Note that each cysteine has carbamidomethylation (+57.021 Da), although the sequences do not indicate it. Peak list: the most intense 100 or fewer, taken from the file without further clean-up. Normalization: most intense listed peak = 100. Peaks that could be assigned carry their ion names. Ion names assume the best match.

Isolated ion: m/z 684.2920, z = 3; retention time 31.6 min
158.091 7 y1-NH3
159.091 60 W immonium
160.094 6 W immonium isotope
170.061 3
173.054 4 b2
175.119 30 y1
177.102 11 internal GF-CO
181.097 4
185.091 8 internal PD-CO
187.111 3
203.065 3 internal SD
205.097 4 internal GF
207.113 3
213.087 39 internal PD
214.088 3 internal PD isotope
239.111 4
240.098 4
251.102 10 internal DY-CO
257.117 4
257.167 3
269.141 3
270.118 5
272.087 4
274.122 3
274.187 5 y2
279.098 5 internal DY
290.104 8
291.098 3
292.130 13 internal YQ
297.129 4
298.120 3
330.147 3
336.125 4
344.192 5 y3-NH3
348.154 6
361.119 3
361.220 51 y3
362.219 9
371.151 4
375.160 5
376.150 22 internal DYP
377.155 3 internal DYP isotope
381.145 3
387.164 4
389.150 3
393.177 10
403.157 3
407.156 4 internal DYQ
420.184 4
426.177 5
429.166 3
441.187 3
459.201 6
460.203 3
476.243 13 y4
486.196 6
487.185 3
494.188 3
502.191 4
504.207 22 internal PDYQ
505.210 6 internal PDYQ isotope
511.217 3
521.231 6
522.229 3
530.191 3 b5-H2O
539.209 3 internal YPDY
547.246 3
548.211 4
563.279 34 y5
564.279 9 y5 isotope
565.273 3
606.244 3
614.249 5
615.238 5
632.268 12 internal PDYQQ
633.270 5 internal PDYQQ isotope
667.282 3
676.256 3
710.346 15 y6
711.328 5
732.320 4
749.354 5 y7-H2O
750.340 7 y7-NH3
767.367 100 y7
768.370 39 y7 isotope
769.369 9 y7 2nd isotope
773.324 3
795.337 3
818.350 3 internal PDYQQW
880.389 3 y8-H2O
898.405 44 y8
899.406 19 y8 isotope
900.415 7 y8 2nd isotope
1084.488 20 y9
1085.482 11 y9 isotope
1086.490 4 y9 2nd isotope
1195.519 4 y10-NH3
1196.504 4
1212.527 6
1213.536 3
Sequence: GDYPDYQQWMGFSDSVR, firm, 99%
Modified residues: none; Formula: C91H123N23O30S; Intensity explained: 75%; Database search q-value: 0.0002; Order not shown by the fragments: G1-D2, Y3-Q8

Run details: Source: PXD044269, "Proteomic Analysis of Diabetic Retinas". The origin of the sample is Mus musculus. Conditions of this sample: strain: C57BL/6J; material: retina; extract: global proteome (no glycan enrichment). The digesting enzyme was trypsin. Instrument: LTQ Orbitrap Velos, HCD.